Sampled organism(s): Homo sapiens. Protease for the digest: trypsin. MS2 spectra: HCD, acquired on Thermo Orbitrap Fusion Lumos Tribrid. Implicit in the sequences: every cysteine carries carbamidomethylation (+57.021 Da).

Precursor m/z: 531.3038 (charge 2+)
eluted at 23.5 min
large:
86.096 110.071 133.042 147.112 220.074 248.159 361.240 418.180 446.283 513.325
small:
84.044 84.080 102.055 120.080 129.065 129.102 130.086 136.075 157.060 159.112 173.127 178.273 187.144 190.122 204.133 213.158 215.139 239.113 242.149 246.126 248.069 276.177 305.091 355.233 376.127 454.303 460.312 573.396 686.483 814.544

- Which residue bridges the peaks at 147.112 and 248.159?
  That is a gap of 101.047, so it matches threonine (T) (residue mass 101.048).

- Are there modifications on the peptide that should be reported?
  Nope.

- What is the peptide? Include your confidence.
  CSGAIIVLTK (very strong, 99%)

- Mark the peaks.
  147.112 → y1
248.159 → y2
361.240 → y3
460.312 → y4
573.396 → y5
686.483 → y6
814.544 → y8
248.069 → b2
305.091 → b3
376.127 → b4
129.102 → y1-H2O
130.086 → y1-NH3
133.042 → a1
220.074 → a2
129.065 → internal GA
187.144 → internal LT-CO
213.158 → internal IV
215.139 → internal LT
242.149 → internal GAI
355.233 → internal GAII
84.080 → imm. K-NH3
86.096 → imm. L/I

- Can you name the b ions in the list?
  b2, b3 and b4.

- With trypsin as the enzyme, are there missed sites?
  Zero missed sites.

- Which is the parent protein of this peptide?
  Pyruvate kinase PKM (PKM, P14618), residues 424 to 433.

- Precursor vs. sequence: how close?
  The error is -1.9 ppm relative to the theoretical m/z of 531.3048.